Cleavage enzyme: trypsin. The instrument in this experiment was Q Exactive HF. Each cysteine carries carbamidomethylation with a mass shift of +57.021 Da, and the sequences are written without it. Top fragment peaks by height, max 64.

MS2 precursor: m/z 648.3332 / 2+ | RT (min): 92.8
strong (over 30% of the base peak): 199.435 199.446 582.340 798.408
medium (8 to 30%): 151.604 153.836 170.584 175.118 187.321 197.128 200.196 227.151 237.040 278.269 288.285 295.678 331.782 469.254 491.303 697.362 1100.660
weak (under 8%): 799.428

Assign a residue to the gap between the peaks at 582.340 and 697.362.
The peaks are 115.022 apart, matching aspartate (D) with residue mass 115.027.

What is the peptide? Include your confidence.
{"[-17.0265]-QLSSVTDLFFR": "secure"}

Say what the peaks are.
y1 175.118
a2 197.128
y3 469.254
y4 582.340
y5 697.362
y6 798.408